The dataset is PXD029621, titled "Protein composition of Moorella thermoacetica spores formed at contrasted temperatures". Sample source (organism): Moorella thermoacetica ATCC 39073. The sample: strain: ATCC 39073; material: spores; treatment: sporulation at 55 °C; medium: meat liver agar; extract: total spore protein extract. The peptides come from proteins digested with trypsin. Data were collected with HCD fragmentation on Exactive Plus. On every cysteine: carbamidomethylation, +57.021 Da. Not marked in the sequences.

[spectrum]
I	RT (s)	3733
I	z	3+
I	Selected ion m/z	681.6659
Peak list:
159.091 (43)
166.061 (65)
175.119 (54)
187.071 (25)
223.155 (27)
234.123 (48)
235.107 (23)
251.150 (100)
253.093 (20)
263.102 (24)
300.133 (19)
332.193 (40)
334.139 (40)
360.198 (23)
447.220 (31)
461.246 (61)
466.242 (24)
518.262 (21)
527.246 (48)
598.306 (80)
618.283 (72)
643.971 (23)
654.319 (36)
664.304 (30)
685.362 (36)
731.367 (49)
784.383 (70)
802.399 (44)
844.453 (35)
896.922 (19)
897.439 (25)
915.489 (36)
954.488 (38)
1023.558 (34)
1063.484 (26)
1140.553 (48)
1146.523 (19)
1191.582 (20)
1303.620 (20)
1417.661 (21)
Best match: IHDFINYGEGLWHTGQR (prob. 99%)
Mods: none
Formula: C93H131N27O26
Theoretical neutral mass: 2041.9759 Da
Precursor error: +0.0 ppm
Intensity explained: 49%
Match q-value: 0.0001
Order taken from the database: D3-I5, G8-E9, G15-Q16
What each peak is: 159.091 [W immonium]; 175.119 [y(1)]; 187.071 [internal GE]; 223.155 [a(2)]; 235.107 [internal DF-CO]; 251.150 [b(2)]; 253.093 [internal HD]; 263.102 [internal DF]; 360.198 [y(3)]; 461.246 [y(4)]; 598.306 [y(5)]; 643.971 [y(16)+++]; 784.383 [y(6)]; 896.922 [y(15)++]; 954.488 [y(8)]; 1140.553 [y(10)]; 1146.523 [b(10)]; 1303.620 [y(11)]; 1417.661 [y(12)]